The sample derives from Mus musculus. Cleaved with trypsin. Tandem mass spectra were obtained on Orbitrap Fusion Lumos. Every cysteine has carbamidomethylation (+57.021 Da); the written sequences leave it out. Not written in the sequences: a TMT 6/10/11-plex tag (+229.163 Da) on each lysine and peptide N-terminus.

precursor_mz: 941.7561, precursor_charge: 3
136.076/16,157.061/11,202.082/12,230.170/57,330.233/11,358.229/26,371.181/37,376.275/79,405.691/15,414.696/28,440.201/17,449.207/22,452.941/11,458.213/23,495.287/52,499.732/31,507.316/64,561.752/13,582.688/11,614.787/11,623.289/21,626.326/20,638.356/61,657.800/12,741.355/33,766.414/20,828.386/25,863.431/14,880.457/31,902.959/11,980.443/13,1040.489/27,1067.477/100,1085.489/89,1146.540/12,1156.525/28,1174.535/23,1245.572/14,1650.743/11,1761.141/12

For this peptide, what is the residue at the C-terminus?
It is lysine (K).

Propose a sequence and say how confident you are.
- QHMDSSTSAASSSNYCNQMMK (99%)

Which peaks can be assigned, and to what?
1085.489 b8-18
376.275 y1
507.316 y2
638.356 y3
230.170 whole tag
495.287 b2
371.181 b4^2
741.355 b4
880.457 y5
499.732 b7-18^2
1156.525 b9-18
414.696 b5^2
1040.489 y6
358.229 b1
828.386 b5
1174.535 b9
458.213 b6^2
449.207 b6-18^2
623.289 b10^2
766.414 y4
626.326 b3
136.076 Imm-Y
405.691 b5-18^2
863.431 y5-17
1245.572 b10
202.082 SN internal
1146.540 a9
657.800 b11-18^2
330.233 a1

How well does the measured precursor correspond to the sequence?
Calculated m/z 941.7572 implies an error of -1.2 ppm.

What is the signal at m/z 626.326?
The ion b3 gives the peak at m/z 626.326; it corresponds to the first 3 residues (QHM), charge 1+.

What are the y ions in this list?
y1, y2, y3, y4, y5 and y6.

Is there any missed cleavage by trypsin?
No missed sites.